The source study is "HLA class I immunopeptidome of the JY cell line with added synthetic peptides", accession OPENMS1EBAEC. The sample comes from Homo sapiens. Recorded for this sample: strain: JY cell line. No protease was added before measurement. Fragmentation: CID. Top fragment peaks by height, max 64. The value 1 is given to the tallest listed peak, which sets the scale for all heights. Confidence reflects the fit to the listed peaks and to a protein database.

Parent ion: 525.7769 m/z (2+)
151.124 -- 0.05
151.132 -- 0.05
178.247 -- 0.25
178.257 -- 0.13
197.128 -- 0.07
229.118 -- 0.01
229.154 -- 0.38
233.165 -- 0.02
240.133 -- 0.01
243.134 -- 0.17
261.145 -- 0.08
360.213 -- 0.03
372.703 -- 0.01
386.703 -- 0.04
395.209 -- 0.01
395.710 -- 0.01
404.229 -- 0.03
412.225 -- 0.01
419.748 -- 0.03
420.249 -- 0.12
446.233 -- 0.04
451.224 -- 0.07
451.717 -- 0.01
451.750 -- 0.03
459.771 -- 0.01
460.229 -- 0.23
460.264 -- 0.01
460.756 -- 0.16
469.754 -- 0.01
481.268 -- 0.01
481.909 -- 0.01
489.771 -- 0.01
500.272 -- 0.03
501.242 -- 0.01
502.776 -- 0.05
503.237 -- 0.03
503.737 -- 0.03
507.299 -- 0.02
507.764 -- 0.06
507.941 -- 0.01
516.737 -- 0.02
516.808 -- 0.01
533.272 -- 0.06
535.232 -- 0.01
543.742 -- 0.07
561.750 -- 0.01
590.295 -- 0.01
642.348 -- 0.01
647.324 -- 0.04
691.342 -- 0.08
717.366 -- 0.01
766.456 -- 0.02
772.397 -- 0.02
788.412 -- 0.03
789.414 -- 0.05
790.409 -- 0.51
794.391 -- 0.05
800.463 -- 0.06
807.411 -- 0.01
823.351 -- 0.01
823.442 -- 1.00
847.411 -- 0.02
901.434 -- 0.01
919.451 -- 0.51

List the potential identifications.
KQFEGTVEI (0.99)

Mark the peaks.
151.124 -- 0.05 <none>
151.132 -- 0.05 <none>
178.247 -- 0.25 <none>
178.257 -- 0.13 <none>
197.128 -- 0.07 <none>
229.118 -- 0.01 <int(VE)>
229.154 -- 0.38 <none>
233.165 -- 0.02 <none>
240.133 -- 0.01 <b2-NH3>
243.134 -- 0.17 <y2-H2O>
261.145 -- 0.08 <y2>
360.213 -- 0.03 <y3>
372.703 -- 0.01 <none>
386.703 -- 0.04 <b7-H2O++>
395.209 -- 0.01 <none>
395.710 -- 0.01 <b7++>
404.229 -- 0.03 <b3>
412.225 -- 0.01 <none>
419.748 -- 0.03 <none>
420.249 -- 0.12 <none>
446.233 -- 0.04 <none>
451.224 -- 0.07 <b8-H2O++>
451.717 -- 0.01 <b8-NH3++>
451.750 -- 0.03 <none>
459.771 -- 0.01 <none>
460.229 -- 0.23 <b8++>
460.264 -- 0.01 <none>
460.756 -- 0.16 <none>
469.754 -- 0.01 <none>
481.268 -- 0.01 <none>
481.909 -- 0.01 <none>
489.771 -- 0.01 <none>
500.272 -- 0.03 <y5-H2O>
501.242 -- 0.01 <none>
502.776 -- 0.05 <none>
503.237 -- 0.03 <none>
503.737 -- 0.03 <none>
507.299 -- 0.02 <none>
507.764 -- 0.06 <none>
507.941 -- 0.01 <none>
516.737 -- 0.02 <none>
516.808 -- 0.01 <none>
533.272 -- 0.06 <b4>
535.232 -- 0.01 <none>
543.742 -- 0.07 <none>
561.750 -- 0.01 <none>
590.295 -- 0.01 <b5>
642.348 -- 0.01 <none>
647.324 -- 0.04 <y6>
691.342 -- 0.08 <b6>
717.366 -- 0.01 <none>
766.456 -- 0.02 <none>
772.397 -- 0.02 <b7-H2O>
788.412 -- 0.03 <none>
789.414 -- 0.05 <none>
790.409 -- 0.51 <b7>
794.391 -- 0.05 <y7>
800.463 -- 0.06 <none>
807.411 -- 0.01 <none>
823.351 -- 0.01 <none>
823.442 -- 1.00 <none>
847.411 -- 0.02 <none>
901.434 -- 0.01 <b8-H2O>
919.451 -- 0.51 <b8>

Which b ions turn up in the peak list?
b3, b4, b5, b6, b7 and b8.

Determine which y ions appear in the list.
y2, y3, y6 and y7.

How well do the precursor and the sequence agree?
With a calculated m/z of 525.7769, the error comes to -0.1 ppm.